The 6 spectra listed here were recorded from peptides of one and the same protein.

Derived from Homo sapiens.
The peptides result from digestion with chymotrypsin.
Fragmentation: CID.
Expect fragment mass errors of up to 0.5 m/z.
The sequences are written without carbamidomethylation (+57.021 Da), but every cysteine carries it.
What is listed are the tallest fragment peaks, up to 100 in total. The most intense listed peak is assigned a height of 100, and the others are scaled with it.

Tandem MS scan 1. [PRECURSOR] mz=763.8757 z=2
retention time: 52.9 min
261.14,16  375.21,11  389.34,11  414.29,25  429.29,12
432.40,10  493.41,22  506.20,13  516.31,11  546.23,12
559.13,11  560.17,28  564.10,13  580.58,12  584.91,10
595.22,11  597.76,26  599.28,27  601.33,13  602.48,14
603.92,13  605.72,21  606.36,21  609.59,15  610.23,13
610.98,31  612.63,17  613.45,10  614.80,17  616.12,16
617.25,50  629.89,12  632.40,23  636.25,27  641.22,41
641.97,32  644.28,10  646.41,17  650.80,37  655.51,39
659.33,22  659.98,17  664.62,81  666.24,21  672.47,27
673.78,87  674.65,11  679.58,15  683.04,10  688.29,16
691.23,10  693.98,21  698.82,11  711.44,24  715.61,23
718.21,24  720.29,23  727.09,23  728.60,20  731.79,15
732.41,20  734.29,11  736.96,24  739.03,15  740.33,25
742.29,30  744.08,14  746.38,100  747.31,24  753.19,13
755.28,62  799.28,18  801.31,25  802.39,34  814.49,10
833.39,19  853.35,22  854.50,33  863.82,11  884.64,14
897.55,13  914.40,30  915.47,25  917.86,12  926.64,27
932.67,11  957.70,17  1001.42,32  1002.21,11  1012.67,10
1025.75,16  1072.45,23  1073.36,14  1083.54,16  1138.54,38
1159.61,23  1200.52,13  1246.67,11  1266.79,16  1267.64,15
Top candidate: LM(ox)KPDAELSASSVY 99%
Interpreted peaks: 261.14 b2, 389.34 b3, 601.33 b5, 644.28 a6, 672.47 b6, 755.28 precursor-H2O++, 801.31 b7, 914.40 b8, 1001.42 b9, 1072.45 b10, 1073.36 b10 isotope, 1138.54 y11, 1159.61 b11, 1246.67 b12, 1266.79 y12, 1267.64 y12 isotope

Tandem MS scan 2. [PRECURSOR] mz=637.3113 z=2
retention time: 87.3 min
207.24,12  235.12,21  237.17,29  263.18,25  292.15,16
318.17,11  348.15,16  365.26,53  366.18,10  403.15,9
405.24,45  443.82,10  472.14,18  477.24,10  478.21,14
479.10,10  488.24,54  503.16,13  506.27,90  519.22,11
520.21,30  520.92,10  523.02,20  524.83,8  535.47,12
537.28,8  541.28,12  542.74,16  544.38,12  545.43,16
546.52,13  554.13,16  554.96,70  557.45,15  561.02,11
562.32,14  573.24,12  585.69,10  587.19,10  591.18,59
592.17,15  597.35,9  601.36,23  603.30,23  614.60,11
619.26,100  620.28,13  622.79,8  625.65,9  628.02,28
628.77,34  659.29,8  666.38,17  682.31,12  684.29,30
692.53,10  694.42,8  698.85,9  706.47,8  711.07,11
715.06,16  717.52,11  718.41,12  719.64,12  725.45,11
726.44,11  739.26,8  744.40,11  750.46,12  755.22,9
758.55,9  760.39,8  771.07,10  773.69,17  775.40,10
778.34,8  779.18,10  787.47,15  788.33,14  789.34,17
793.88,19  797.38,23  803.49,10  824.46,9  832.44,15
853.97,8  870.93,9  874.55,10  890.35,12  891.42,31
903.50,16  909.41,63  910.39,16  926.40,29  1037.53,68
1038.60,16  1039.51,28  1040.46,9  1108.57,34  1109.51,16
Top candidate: SFLEDM(ox)GLKAF 99%
Interpreted peaks: 235.12 b2, 237.17 y2, 348.15 b3, 365.26 y3, 366.18 y3 isotope, 477.24 b4, 478.21 y4, 520.21 y9++, 535.47 y5, 554.96 b10++, 628.77 precursor-H2O++, 682.31 y6, 739.26 b6, 778.34 b7-H2O, 797.38 y7, 891.42 b8-H2O, 909.41 b8, 910.39 b8 isotope, 926.40 y8, 1037.53 b9, 1038.60 b9 isotope, 1039.51 y9, 1040.46 y9 isotope, 1108.57 b10, 1109.51 b10 isotope

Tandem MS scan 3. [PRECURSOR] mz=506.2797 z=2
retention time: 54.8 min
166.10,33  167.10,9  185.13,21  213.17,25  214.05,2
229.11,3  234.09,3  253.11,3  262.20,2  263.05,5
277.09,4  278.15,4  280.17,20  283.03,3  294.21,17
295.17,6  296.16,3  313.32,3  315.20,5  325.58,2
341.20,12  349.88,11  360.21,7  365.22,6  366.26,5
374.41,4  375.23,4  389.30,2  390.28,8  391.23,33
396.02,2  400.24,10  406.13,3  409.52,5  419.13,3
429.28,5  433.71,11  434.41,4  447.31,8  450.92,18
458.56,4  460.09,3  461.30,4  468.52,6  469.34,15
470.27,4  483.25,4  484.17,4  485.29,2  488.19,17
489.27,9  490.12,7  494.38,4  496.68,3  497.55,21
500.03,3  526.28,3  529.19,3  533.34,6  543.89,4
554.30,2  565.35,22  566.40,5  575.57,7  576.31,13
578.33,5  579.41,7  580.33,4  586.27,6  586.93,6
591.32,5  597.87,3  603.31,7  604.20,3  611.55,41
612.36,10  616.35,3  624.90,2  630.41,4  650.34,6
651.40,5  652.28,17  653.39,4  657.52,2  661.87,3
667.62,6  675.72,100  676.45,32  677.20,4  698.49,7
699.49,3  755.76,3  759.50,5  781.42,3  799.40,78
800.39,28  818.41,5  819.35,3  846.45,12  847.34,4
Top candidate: LVFSPSKSF 99%
Interpreted peaks: 166.10 y1, 185.13 a2, 213.17 b2, 253.11 y2, 360.21 b3, 391.23 y7-H2O++, 400.24 y7++, 429.28 b4-H2O, 447.31 b4, 497.55 precursor-H2O++, 526.28 b5-H2O, 565.35 y5, 566.40 y5 isotope, 652.28 y6, 653.39 y6 isotope, 759.50 b7, 781.42 y7-H2O, 799.40 y7, 800.39 y7 isotope, 846.45 b8, 847.34 b8 isotope

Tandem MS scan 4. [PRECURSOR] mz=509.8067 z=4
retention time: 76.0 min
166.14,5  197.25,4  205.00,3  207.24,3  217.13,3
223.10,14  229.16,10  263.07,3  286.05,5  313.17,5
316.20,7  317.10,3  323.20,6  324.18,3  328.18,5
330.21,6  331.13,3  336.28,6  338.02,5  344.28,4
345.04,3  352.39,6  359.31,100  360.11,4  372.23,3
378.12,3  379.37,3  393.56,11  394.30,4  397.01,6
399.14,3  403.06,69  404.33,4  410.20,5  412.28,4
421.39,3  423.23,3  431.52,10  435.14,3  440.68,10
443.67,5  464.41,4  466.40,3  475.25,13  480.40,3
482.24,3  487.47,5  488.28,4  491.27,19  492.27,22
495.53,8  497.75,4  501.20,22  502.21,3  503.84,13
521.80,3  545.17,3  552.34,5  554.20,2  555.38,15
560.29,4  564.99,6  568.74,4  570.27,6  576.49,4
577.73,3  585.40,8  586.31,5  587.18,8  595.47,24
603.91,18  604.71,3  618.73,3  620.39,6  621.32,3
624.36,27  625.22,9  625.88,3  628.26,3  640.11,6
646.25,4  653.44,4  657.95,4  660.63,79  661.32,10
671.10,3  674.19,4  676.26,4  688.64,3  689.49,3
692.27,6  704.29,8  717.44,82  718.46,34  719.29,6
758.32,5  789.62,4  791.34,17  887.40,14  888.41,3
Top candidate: GQVRLVDGKGVPIPNKVIF 99%
Interpreted peaks: 166.14 y1, 359.31 y6++, 403.06 b12+++, 440.68 b13+++, 555.38 b11++, 603.91 b12++, 620.39 y5, 621.32 y5 isotope, 653.44 b6, 660.63 b13++ or y18+++, 717.44 y6, 718.46 y6 isotope

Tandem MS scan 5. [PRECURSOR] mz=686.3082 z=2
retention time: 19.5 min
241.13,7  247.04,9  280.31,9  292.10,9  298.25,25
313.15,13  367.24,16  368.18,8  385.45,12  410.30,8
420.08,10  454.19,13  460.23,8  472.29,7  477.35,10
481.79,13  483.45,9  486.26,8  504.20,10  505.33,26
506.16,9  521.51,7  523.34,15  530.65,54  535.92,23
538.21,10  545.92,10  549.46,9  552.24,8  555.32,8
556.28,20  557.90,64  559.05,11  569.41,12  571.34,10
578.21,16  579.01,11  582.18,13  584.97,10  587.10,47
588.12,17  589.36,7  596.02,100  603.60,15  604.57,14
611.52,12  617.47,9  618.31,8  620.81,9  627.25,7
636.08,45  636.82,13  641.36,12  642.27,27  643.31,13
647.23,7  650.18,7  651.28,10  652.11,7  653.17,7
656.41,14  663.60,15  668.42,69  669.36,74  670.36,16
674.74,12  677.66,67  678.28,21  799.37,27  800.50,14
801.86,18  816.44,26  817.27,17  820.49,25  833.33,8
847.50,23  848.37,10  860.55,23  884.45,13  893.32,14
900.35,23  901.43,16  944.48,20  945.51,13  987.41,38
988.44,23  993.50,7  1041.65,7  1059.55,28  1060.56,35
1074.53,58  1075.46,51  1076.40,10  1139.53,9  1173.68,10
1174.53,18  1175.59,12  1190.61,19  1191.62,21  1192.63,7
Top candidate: TPVSSTNEKDMY 99%
Interpreted peaks: 298.25 b3, 313.15 y2, 367.24 b4-H2O, 410.30 y3-H2O, 454.19 b5-H2O, 472.29 b5, 555.32 b6-H2O, 556.28 y4, 596.02 b11++, 636.08 y11++, 669.36 b7-H2O, 677.66 precursor-H2O++, 799.37 y6, 800.50 y6 isotope, 816.44 b8, 817.27 b8 isotope, 900.35 y7, 901.43 y7 isotope, 944.48 b9, 945.51 b9 isotope, 987.41 y8, 988.44 y8 isotope, 1041.65 b10-H2O, 1059.55 b10, 1074.53 y9, 1190.61 b11

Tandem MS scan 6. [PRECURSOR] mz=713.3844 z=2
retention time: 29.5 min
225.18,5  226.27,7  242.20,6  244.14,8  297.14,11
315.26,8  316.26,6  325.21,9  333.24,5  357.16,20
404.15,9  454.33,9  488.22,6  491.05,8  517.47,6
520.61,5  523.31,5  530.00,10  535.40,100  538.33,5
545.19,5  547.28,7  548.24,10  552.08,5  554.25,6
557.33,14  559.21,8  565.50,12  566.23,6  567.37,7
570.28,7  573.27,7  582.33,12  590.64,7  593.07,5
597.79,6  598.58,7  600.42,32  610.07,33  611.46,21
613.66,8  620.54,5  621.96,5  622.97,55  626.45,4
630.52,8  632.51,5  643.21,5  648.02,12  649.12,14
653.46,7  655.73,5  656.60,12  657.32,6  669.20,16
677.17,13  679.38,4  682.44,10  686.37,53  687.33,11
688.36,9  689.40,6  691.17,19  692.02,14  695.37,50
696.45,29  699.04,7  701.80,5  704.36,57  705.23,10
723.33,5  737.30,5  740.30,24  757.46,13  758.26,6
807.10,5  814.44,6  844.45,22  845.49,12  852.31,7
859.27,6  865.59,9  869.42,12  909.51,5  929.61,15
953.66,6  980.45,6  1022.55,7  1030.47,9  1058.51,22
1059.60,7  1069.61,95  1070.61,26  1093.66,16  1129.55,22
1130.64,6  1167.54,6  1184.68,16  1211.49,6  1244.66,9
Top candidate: IQDPKGNRIAQW 99%
Interpreted peaks: 225.18 b2-NH3, 242.20 b2, 315.26 y2-H2O, 333.24 y2, 357.16 b3, 404.15 y3, 454.33 b4, 535.40 y9++, 554.25 a5, 582.33 b5, 611.46 b11++ or a6, 704.36 precursor-H2O++, 844.45 y7, 845.49 y7 isotope, 909.51 b8, 1022.55 b9, 1069.61 y9, 1070.61 y9 isotope, 1093.66 b10, 1167.54 y10-NH3, 1184.68 y10

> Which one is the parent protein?
Alpha-2-macroglobulin (A2M, P01023).

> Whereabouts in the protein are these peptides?
IQDPKGNRIAQW (167-178), GQVRLVDGKGVPIPNKVIF (367-385), LVFSPSKSF (450-458), LMKPDAELSASSVY (606-619), TPVSSTNEKDMY (656-667), SFLEDMGLKAF (668-678).

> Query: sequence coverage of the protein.
77 of 1474 amino acid residues (5%).